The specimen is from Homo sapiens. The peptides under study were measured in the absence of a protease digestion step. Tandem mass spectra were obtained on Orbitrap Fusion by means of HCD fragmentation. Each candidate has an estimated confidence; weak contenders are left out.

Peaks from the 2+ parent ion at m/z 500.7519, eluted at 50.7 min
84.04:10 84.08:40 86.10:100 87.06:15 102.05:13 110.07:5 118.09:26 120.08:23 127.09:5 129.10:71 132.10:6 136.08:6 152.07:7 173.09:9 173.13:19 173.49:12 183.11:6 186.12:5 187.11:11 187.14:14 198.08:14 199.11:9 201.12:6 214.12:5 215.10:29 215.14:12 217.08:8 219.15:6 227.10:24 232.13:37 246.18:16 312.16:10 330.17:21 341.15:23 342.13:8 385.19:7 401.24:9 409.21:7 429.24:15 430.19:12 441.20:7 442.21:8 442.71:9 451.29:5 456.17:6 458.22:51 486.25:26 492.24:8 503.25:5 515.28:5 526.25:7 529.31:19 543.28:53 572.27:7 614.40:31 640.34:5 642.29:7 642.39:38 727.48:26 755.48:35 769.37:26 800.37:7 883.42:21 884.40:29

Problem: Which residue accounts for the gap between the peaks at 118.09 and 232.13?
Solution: The peaks are 114.04 apart, matching asparagine (N) with residue mass 114.04.

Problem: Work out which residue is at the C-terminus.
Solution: V, valine.

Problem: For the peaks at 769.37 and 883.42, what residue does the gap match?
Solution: The gap equals 114.05 and corresponds to asparagine (N), which has a residue mass of 114.04.

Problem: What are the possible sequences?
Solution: ITDVNPENV (prob. 99%)

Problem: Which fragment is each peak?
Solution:
| m/z | ion |
|---|---|
| 84.04 | imm E-18 |
| 86.10 | imm L/I |
| 87.06 | imm N |
| 102.05 | imm E |
| 118.09 | y1 |
| 187.14 | a2 |
| 199.11 | internal PE-28 |
| 214.12 | y2-18 |
| 215.10 | y2-17 |
| 215.14 | b2 |
| 217.08 | internal TD |
| 227.10 | internal PE |
| 232.13 | y2 |
| 312.16 | b3-18 |
| 330.17 | b3 |
| 341.15 | internal NPE |
| 401.24 | a4 |
| 429.24 | b4 |
| 430.19 | internal TDVN |
| 441.20 | y4-17 |
| 458.22 | y4 |
| 492.24 | prec-17^2 |
| 515.28 | a5 |
| 526.25 | b5-17 |
| 543.28 | b5 |
| 572.27 | y5 |
| 640.34 | b6 |
| 769.37 | b7 |
| 883.42 | b8 |